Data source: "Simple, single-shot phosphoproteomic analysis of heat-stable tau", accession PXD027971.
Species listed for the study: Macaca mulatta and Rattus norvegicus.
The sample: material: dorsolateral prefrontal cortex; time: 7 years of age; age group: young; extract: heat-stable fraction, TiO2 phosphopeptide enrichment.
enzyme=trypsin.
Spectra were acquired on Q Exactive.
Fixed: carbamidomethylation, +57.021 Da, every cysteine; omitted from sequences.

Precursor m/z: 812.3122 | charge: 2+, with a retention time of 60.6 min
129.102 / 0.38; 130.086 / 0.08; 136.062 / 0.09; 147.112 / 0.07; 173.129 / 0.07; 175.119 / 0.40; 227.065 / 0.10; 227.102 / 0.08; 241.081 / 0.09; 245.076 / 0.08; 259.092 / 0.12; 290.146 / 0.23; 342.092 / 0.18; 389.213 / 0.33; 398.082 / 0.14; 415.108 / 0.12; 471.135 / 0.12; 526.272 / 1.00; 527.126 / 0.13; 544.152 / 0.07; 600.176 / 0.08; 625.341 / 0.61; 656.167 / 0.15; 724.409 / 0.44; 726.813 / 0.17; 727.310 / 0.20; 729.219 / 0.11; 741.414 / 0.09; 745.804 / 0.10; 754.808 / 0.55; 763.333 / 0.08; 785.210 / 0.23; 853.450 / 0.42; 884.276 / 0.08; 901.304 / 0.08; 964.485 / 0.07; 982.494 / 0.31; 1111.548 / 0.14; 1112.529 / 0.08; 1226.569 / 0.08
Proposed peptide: DS(+79.97)DDEEEVVHVDR
Match probability: 99%
Calculated mass: 1622.6097 Da | Mass error: +0.1 ppm | Share of listed intensity explained: 57% | Cleavages seen: 9 of 12 | Measured neutral mass: 1622.610 Da | Residues whose order the peaks leave open: D1-D3, D4-E5
Peak identities:
175.119: y1+
290.146: y2+
389.213: y3+
526.272: y4+
625.341: y5+
724.409: y6+
853.450: y7+
982.494: y8+
1226.569: y10+
964.485: y8-H2O+
415.108: b4-H3PO4+
544.152: b5-H3PO4+
901.304: b8-H3PO4+
227.065: DE-H2O internal
241.081: EE-H2O internal
245.076: DE internal
259.092: EE internal